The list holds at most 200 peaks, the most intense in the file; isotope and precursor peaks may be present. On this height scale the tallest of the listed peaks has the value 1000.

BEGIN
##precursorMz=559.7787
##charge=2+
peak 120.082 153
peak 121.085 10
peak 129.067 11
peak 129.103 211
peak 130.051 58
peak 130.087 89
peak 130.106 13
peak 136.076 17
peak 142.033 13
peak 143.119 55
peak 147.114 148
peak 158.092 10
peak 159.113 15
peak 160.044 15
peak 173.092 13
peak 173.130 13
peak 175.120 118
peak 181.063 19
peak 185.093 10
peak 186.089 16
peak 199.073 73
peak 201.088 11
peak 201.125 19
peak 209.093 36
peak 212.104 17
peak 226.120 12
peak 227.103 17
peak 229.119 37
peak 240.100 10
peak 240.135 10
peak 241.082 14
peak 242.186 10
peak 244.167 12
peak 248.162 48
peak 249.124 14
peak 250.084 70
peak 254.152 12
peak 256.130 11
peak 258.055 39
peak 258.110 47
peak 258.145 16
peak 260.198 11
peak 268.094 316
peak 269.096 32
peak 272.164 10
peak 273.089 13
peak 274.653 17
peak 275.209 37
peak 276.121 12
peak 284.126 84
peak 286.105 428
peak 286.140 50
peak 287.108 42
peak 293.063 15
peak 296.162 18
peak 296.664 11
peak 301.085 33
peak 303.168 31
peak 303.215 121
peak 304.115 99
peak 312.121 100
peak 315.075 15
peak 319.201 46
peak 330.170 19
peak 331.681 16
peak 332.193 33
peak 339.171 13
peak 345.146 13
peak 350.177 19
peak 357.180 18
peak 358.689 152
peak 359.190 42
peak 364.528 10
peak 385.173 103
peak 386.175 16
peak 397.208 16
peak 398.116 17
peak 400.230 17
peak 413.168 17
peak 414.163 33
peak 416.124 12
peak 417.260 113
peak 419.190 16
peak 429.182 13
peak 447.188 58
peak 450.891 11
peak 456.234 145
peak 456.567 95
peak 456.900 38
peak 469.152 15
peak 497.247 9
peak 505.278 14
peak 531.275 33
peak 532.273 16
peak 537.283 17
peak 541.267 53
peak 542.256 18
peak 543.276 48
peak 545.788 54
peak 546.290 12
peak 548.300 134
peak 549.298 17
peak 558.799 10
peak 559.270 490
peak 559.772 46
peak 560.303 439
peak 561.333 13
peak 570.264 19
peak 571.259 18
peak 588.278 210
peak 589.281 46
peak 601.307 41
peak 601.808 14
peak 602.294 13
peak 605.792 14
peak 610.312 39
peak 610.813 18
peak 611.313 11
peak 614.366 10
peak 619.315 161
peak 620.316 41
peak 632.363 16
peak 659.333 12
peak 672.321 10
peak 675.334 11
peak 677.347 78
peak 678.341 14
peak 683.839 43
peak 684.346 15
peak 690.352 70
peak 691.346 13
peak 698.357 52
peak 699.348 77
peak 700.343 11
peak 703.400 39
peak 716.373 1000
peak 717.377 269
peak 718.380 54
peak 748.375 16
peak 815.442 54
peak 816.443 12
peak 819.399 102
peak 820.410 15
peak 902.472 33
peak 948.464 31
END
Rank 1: (+42.01)-SSSVPNSDRK
ID confidence: near certain
Runners-up: none close
Mods: acetylation on the N-terminus | Formula: C44H75N15O19 | Error: +5.8 ppm | Matched intensity: 43% | Bonds covered: 8 of 9 | Residues the ladder does not order: S7-D8
Peak assignments: 716.373 [y6]; 286.105 [b3-H2O]; 717.377 [y6 13C]; 129.103 [y1-H2O]; 619.315 [y5]; 358.689 [y6²⁺]; 147.114 [y1]; 303.215 [y2]; 385.173 [b4-H2O]; 304.115 [b3]; 130.087 [y1-NH3]; 699.348 [y6-NH3]; 199.073 [b2-H2O]; 130.051 [b1]; 815.442 [y7]; 718.380 [y6 13C2]; 698.357 [y6-H2O]; 359.190 [y6²⁺ 13C]; 287.108 [b3-H2O 13C]; 601.307 [y5-H2O]; 620.316 [y5 13C]; 902.472 [y8]; 414.163 [internal PNSD]; 570.264 [internal PNSDR]; 350.177 [y6-NH3²⁺]; 400.230 [y3-H2O]; 212.104 [internal PN]; 386.175 [b4-H2O 13C]; 505.278 [y4]; 602.294 [y5-NH3]; 130.106 [y1-H2O 13C]; 276.121 [a3]; 816.443 [y7 13C]

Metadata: Origin (species): Arabidopsis thaliana. Sample conditions: strain: Col-0; genotype: wild type; material: seedlings (cotyledons); treatment: lincomycin; time: 6 days after sowing; extract: soluble protein fraction. Digest: trypsin. The experiment used Q Exactive as its mass spectrometer.